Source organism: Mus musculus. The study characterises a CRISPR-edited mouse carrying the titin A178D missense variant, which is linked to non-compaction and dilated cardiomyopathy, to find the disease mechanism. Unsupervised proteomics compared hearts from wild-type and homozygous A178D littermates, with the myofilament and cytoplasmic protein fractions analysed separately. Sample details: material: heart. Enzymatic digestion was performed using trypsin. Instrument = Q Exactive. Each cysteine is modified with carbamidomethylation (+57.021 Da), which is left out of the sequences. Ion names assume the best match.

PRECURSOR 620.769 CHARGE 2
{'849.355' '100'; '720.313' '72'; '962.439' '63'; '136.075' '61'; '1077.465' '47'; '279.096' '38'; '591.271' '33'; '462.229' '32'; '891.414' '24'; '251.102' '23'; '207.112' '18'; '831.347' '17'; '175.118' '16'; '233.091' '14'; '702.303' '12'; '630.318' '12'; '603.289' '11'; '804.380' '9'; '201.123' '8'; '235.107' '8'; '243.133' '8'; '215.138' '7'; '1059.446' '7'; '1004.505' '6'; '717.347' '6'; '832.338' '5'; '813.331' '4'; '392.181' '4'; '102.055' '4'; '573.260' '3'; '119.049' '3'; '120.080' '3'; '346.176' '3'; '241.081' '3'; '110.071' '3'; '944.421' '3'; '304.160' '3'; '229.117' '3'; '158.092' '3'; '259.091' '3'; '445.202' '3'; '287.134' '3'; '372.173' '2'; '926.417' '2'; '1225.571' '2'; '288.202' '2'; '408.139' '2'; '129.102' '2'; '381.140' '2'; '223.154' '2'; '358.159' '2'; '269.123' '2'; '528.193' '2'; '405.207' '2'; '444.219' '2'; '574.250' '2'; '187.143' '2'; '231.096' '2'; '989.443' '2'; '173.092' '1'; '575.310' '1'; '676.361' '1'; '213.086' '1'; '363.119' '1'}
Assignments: 175.12 is y1; 304.16 is y2; 405.21 is y3; 462.23 is y4; 591.27 is y5; 720.31 is y6; 849.36 is y7; 962.44 is y8; 1077.47 is y9; 279.10 is b2; 392.18 is b3; 158.09 is y1-NH3; 287.13 is y2-NH3; 444.22 is y4-H2O; 445.20 is y4-NH3; 573.26 is y5-H2O; 574.25 is y5-NH3; 702.30 is y6-H2O; 831.35 is y7-H2O; 944.42 is y8-H2O; 1059.45 is y9-H2O; 251.10 is a2; 201.12 is int(DI-CO); 213.09 is int(TE-H2O); 215.14 is int(IE-CO); 229.12 is int(DI); 231.10 is int(TE); 241.08 is int(EE-H2O); 243.13 is int(IE); 259.09 is int(EE); 358.16 is int(DIE); 372.17 is int(IEE); 102.06 is immonium E; 136.08 is immonium Y
Assignment: YDIEEEGTER
Probability: 99%
Mods: none; Calculated mass: 1239.5255 Da; Explained intensity: 79%; Cleavages seen: 9 of 9; From protein: Obscurin (Obscn, A2AAJ9); Position in protein: 376-385; Taxon: Mus musculus; Residues the ladder does not order: none
Probable co-eluting peptide: SFISSSPSSPSR/2 at m/z 619.80, with 235.11 is b2; 630.32 is y6; 717.35 is y7; 804.38 is y8; 891.41 is y9